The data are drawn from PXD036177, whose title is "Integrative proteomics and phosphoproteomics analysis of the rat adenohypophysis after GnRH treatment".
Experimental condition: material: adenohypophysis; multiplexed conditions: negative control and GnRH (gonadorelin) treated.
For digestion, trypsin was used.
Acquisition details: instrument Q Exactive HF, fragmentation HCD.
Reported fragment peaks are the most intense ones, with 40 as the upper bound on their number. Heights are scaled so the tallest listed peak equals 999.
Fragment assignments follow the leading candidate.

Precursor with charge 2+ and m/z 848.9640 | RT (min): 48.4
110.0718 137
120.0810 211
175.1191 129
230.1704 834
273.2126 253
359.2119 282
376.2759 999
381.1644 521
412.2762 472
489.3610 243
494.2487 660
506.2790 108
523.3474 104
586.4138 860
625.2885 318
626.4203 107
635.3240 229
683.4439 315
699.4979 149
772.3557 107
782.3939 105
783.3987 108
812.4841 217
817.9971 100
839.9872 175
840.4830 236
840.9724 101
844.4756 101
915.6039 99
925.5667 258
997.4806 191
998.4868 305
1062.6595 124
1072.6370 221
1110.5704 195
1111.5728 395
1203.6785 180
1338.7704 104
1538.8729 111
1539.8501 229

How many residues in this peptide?
Peptide length = 10 residues.

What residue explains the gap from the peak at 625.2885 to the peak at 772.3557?
A residue mass of 147.0684, that of phenylalanine (F), matches the observed gap of 147.0672.

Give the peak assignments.
376.2759 is y_1 +K(tmt), 489.3610 is y_2 +L, 626.4203 is y_3 +H, 683.4439 is y_4 +G, 812.4841 is y_5 +E, 925.5667 is y_6 +L, 1072.6370 is y_7 +F, 1203.6785 is y_8 +M, 381.1644 is b_1 +(tmt)-C(triox), 494.2487 is b_2 +I, 625.2885 is b_3 +M, 772.3557 is b_4 +F, 110.0718 is Imm-H, 120.0810 is Imm-F, 230.1704 is tag ion

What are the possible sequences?
(tmt)-C(triox)IMFLEGHLK(tmt), probability 0.90

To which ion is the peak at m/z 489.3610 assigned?
The identity of the m/z 489.3610 peak is y_2: the last 2 residues (LK), charge 1+.

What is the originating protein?
U4/U6 small nuclear ribonucleoprotein Prp4 (Prpf4, D4A7J8), residues 398 to 407.